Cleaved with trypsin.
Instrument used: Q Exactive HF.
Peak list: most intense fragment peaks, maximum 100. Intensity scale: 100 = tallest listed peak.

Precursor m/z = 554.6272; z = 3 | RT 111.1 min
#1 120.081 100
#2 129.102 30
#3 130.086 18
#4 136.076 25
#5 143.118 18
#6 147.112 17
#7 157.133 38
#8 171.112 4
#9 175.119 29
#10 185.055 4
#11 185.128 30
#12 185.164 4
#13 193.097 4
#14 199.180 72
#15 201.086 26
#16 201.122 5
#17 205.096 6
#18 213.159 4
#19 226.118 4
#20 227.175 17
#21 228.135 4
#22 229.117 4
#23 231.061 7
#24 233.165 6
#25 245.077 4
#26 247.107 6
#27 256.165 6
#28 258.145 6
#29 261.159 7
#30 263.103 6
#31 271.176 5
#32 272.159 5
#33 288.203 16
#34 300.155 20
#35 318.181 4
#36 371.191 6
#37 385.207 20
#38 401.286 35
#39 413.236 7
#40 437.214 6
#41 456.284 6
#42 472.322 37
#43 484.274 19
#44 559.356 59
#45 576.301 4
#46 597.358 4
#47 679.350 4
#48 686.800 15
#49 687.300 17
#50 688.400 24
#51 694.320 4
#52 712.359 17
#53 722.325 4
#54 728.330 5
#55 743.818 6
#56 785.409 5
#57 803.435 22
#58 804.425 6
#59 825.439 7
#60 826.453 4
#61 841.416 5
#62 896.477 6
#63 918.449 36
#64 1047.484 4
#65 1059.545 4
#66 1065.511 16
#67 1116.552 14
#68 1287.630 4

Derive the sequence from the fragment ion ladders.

With a charge of 3+, the precursor at m/z 554.6272 amounts to 1660.860 Da as a neutral molecule.

y-ion series, C-terminus onward, starting at 19.018 (water plus a proton):
y1 175.119: +156.101 = R
y2 288.203: +113.084 = L/I
y3 401.286: +113.083 = L/I
y4 472.322: +71.036 = A
y5 559.356: +87.034 = S
y6 688.400: +129.044 = E
y8 918.449: +230.049 = perhaps D + D
y9 1065.511: +147.062 = F
MH+ exceeds the last y ion by 596.36, corresponding to an unassigned stretch

b series read N-terminus first; origin at a proton (1.007):
b2 185.128: +184.121 = a gap that fits A + L/I (order open)
b3 256.165: +71.037 = A
b4 385.207: +129.042 = E
b5 484.274: +99.067 = V
b6 597.358: +113.084 = L/I

Reading, N- to C-terminus: [184.121 Da]AEVLF[230.049 Da]ESALLR (unresolved stretches are given as masses). I and L are not distinguished.

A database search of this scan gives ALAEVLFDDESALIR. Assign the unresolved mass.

Gap 184.121 -> AL (184.121)
Gap 230.049 -> DD (230.054)
Whole peptide: calculated 1660.867 Da, measured 1660.860.

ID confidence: 0.99
Assignments:
120.081,imm(F)
559.356,y5
157.133,a2
472.322,y4
918.449,y8
401.286,y3
185.128,b2
175.119,y1
201.086,int. AE
688.400,y6
300.155,int. AEV
385.207,b4
484.274,b5
288.203,y2
1065.511,y9
413.236,int. LAEV
261.159,int. LF
231.061,int. DD
233.165,int. LF-CO
256.165,b3
263.103,int. FD
271.176,y2-NH3
272.159,int. SAL
201.122,int. EV-CO
785.409,y7-H2O
229.117,int. EV
245.077,int. DE
185.164,int. VL-CO
597.358,b6
213.159,int. VL
Further peaks fit a co-eluting peptide: LIFGIGYALHDAIEK, charge 3, m/z 553.97; its peaks: y1 147.112, b2 227.175, y6 712.359, y7 825.439, y8 896.477, y9 1059.545